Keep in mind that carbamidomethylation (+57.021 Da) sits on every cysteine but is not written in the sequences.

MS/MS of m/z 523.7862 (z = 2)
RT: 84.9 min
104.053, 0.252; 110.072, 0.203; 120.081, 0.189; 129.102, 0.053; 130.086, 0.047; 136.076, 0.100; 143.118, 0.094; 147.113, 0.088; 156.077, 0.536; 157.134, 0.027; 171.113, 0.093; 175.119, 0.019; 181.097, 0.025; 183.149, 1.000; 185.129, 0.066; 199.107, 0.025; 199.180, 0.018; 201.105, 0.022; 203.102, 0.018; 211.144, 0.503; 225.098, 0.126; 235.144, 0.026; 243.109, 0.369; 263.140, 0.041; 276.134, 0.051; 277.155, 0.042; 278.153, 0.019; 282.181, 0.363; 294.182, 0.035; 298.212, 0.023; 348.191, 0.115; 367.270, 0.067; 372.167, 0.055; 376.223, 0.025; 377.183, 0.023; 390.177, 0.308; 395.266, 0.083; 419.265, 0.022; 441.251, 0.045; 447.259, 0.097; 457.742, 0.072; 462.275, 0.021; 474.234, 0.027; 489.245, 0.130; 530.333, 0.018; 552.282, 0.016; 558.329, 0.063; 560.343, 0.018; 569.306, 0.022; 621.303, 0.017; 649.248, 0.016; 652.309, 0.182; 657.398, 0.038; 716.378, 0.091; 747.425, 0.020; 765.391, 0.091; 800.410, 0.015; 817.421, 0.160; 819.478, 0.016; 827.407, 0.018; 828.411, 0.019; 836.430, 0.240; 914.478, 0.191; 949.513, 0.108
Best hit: PLALYVFSH - 99%
Molecular formula: C52H75N11O12
Share of listed intensity explained: 76%
Protein: Aldehyde dehydrogenase family 3 member A2 (ALDH3A2, P51648)
Order not fixed by the main ion series: none
Interpreted peaks: 110.072 [immonium H]; 120.081 [immonium F]; 136.076 [immonium Y]; 156.077 [y1+]; 157.134 [int(LA-CO)]; 183.149 [a2+]; 185.129 [int(LA)]; 211.144 [b2+]; 225.098 [y2-H2O+]; 235.144 [int(YV-CO)]; 243.109 [y2+]; 263.140 [int(YV)]; 277.155 [int(LY)]; 282.181 [b3+]; 298.212 [int(LAL)]; 348.191 [int(ALY)]; 367.270 [a4+]; 372.167 [y3-H2O+]; 376.223 [int(LYV)]; 390.177 [y3+]; 395.266 [b4+]; 447.259 [int(ALYV)]; 489.245 [y4+]; 530.333 [a5+]; 558.329 [b5+]; 652.309 [y5+]; 657.398 [b6+]; 765.391 [y6+]; 836.430 [y7+]; 949.513 [y8+]
Probably co-isolated: MPTFQFFK (2+, m/z 523.26): 147.113 [y1+]; 294.182 [y2+]; 441.251 [y3+]; 569.306 [y4+]; 716.378 [y5+]; 817.421 [y6+]; 914.478 [y7+]

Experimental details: The sample was prepared from Homo sapiens. Conditions of this sample: material: saliva; clinical group: healthy; fraction: 4. Frag. method: HCD.